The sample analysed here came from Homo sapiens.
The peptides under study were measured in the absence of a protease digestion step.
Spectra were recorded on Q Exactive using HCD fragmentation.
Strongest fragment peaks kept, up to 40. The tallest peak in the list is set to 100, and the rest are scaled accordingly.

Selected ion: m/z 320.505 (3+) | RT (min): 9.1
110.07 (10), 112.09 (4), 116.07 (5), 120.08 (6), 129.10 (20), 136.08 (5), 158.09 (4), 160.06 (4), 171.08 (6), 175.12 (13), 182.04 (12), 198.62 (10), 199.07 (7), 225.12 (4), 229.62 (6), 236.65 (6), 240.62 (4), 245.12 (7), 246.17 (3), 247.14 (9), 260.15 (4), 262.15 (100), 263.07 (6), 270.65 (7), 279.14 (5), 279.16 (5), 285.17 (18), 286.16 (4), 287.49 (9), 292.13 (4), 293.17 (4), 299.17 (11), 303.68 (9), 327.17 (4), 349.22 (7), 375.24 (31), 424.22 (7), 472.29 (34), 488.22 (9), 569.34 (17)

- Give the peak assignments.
  175.12 y1 +R, 262.15 y2 +S, 375.24 y3 +I, 472.29 y4 +P, 236.65 y4++, 569.34 y5 +P, 285.17 y5++, 349.22 y6++ +K, 263.07 b2 +DM[Oxidation], 488.22 b4 +KP, 158.09 y1-NH3, 245.12 y2-NH3, 199.07 b2-CH4SO, 327.17 b3-CH4SO, 424.22 b4-CH4SO, 299.17 precursor-CH4SO+++, 112.09 R-NH3 immonium

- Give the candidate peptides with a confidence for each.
  DM[Oxidation]KPPISR, probability 0.95

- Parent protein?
  SR-related and CTD-associated factor 4 (SCAF4, O95104), residues 16 to 23.

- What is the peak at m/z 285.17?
  The ion y5++ accounts for m/z 285.17: the last 5 residues (PPISR), charge 2+.

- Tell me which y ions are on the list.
  y1, y2, y3, y4, y5 and y6.